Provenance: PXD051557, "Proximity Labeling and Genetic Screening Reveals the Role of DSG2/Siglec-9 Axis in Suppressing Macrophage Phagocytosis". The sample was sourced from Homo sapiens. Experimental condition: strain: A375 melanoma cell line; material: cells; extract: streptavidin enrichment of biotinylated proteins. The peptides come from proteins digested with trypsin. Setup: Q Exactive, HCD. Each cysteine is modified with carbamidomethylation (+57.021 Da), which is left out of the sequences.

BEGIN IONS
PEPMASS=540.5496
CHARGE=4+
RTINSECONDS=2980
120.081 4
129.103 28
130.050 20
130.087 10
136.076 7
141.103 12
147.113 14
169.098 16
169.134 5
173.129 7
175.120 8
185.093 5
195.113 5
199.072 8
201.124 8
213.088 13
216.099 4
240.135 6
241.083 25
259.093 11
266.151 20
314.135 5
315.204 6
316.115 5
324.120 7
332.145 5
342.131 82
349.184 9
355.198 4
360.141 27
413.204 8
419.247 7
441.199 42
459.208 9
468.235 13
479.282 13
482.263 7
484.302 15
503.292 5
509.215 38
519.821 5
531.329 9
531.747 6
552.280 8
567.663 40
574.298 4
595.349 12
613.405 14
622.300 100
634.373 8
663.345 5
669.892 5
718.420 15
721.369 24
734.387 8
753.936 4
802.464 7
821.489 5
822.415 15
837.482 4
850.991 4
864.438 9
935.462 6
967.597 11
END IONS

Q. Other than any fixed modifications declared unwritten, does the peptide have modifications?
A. The answer is yes: acetylation on the N-terminus.

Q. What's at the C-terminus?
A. K (lysine).

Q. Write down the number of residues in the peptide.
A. A total of 22 residues.

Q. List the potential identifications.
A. {"(ac)-SETVPPAPAASAAPEKPLAGKK": "99%"}

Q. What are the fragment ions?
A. y1 = 147.113, y6 = 613.405, y9 = 967.597, y9^2+ = 484.302, y10^2+ = 519.821, y13^2+ = 634.373, y14^2+ = 669.892, y15^2+ = 718.420, y15^3+ = 479.282, y16^2+ = 753.936, y17^2+ = 802.464, y18^2+ = 850.991, y18^3+ = 567.663, b1 = 130.050, b2 = 259.093, b3 = 360.141, b4 = 459.208, b17^2+ = 822.415, y1-18 = 129.103, y1-17 = 130.087, y3-17 = 315.204, b2-18 = 241.083, b3-18 = 342.131, b4-18 = 441.199, a3 = 332.145, internal PA-28 = 141.103, internal PA = 169.098, internal TV-28 = 173.129, internal PP = 195.113, internal TV = 201.124, internal APA = 240.135, internal PPA = 266.151, internal PEK = 355.198

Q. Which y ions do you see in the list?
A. y1, y6, y9, y10, y13, y14, y15, y16, y17 and y18.

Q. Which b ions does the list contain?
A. b1, b2, b3, b4 and b17.